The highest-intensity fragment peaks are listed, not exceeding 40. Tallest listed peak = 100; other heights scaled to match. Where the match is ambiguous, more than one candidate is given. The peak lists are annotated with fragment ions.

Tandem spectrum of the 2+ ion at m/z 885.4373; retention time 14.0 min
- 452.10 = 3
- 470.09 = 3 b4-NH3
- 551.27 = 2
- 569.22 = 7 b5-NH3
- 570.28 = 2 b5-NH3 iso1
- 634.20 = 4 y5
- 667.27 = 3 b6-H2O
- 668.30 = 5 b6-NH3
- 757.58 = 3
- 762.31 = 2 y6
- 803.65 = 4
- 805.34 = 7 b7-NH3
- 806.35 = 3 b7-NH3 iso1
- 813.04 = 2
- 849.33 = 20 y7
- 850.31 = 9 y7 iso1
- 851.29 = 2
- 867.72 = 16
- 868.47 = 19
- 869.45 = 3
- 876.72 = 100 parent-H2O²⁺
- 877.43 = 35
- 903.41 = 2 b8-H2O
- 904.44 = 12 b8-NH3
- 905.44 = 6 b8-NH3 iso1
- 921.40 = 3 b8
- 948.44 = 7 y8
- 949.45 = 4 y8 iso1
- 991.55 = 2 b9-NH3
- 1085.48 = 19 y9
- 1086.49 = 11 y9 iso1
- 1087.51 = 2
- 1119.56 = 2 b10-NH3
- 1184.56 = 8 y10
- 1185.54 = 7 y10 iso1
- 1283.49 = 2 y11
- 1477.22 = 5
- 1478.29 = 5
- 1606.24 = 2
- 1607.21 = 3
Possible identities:
- QQTEVVHVSQTQEEK (near certain)
Elemental formula: C73H120N22O29
Precursor mass error: +0.5 ppm
Intensity explained: 70%
Bonds covered: 7 of 14
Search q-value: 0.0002
Stretches of unproven order: Q1-E4, T11-K15

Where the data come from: Species of origin: Rattus norvegicus. Conditions of this sample: strain: Brown Norway; material: retina. Enzymatic digestion was performed using trypsin. The mass spectrometer used for acquisition was LTQ Orbitrap Velos. Fragment tolerance: 0.5 m/z.